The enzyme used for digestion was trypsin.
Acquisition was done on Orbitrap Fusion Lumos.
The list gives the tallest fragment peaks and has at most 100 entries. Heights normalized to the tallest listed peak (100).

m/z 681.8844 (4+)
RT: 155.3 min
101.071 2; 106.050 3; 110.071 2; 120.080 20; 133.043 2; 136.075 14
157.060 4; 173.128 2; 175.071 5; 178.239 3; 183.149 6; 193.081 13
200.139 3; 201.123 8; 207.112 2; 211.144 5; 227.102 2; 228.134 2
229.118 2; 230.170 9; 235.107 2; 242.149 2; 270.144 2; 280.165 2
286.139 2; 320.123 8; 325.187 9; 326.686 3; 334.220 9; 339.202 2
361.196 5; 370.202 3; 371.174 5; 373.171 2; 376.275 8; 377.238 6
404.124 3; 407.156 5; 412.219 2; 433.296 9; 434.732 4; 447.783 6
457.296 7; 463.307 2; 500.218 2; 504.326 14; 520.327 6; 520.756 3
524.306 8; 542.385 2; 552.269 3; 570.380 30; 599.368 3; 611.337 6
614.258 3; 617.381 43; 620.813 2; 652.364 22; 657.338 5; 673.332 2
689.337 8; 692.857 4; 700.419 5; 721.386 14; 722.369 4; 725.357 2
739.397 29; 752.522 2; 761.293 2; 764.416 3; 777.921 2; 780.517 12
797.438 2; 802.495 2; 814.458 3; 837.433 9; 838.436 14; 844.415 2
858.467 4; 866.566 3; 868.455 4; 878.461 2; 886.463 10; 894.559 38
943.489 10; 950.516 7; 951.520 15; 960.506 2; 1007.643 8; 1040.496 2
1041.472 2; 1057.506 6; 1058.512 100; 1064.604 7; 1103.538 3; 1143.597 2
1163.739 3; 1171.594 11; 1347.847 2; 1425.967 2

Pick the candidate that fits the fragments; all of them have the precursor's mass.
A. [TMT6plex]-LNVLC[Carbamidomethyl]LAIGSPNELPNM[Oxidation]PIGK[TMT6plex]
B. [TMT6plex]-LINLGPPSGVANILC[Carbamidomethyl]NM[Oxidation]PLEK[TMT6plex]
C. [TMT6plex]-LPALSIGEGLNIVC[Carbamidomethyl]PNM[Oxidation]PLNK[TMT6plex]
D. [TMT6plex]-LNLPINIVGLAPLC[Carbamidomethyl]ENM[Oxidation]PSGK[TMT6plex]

(D)
The b and y ions that match come to 3 for A, 2 for B, 1 for C and 14 for D.

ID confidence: confident
Fragment assignments: 376.28 -> y1, 433.30 -> y2, 520.33 -> y3, 617.38 -> y4, 764.42 -> y5, 878.46 -> y6, 689.34 -> y10^2, 457.30 -> b2, 570.38 -> b3, 780.52 -> b5, 894.56 -> b6, 1007.64 -> b7, 1163.74 -> b9, 1347.85 -> b11, 599.37 -> y4-H2O, 700.42 -> y5-CH4SO, 814.46 -> y6-CH4SO, 1103.54 -> y8-CH4SO, 657.34 -> y10-CH4SO^2, 542.39 -> a3, 752.52 -> a5, 866.57 -> a6, 242.15 -> internal GLA, 325.19 -> internal NLP, 339.20 -> internal GLAP, 371.17 -> internal PLC[Carbamidomethyl], 404.12 -> internal C[Carbamidomethyl]EN, 500.22 -> internal PLC[Carbamidomethyl]E, 614.26 -> internal PLC[Carbamidomethyl]EN, 761.29 -> internal PLC[Carbamidomethyl]ENM[Oxidation], 133.04 -> imm(C(cam)), 230.17 -> cleaved tag